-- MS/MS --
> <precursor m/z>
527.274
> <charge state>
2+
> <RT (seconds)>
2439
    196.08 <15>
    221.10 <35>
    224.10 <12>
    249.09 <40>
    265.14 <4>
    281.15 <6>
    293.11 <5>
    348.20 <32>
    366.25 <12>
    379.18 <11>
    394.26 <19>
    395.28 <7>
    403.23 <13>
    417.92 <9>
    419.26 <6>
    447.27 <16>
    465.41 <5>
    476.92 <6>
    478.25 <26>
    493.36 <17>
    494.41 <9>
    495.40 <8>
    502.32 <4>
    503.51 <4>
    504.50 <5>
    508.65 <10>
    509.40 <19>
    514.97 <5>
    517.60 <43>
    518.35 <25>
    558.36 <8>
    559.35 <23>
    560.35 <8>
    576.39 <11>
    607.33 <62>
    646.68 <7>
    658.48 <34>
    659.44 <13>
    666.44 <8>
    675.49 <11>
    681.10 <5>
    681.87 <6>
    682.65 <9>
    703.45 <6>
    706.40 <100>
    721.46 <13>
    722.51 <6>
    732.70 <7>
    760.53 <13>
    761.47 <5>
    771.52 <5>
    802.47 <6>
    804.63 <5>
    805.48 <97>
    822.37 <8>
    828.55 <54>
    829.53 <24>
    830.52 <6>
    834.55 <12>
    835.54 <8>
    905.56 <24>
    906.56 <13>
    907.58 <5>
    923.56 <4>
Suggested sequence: TFVVEVM(+15.99)GR [secure]
Calculated mass: 1052.5325 Da
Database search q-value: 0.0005
Precursor neutral mass: 1052.533 Da
Order taken from the database: G8-R9
Fragment annotation: y6 = 706.40, y7 = 805.48, y5 = 607.33, b2 = 249.09, a2 = 221.10, b3 = 348.20, y4 = 478.25, precursor-H2O++ = 518.35, b4 = 447.27, y7++ = 403.23, b5 = 576.39, b6 = 675.49, y3 = 379.18, b5-H2O = 558.36, b7 = 822.37, a4 = 419.26, y8++ = 476.92

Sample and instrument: Protease for the digest: trypsin. MS/MS on LTQ Orbitrap Velos, fragmentation by CID. Fragment m/z values are accurate only to about 0.5.